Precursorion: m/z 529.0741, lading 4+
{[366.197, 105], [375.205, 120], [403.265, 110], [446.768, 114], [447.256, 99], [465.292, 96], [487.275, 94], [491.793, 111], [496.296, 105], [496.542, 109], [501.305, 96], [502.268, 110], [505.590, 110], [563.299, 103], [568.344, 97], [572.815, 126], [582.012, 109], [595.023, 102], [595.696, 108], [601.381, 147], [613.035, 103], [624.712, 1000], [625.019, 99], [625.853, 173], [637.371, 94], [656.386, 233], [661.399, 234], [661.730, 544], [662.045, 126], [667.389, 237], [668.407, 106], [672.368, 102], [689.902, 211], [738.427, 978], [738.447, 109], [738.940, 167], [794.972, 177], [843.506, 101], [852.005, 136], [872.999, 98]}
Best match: IQAVLLPKKTESHHKAKGK (99%)
Modifications: none; Chemical formula: C95H165N29O25; Mass error: +6.7 ppm; Matched intensity: 48%; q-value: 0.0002; Precursor neutral mass: 2112.267 Da
Identified fragments: {"403.27": "y4", "465.29": "int HKAK", "502.27": "y9-H2O^2", "624.71": "y17^3", "625.85": "y11^2", "637.37": "b17^3", "656.39": "b18^3", "667.39": "y18^3", "689.90": "y12^2", "738.43": "y13^2", "794.97": "y14^2"}

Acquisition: Sample organism: Mus musculus. The sample: material: liver; extract: endogenous peptide extract. Keep in mind that nobody digested this sample with a protease before measuring it. Spectra were acquired on timsTOF HT.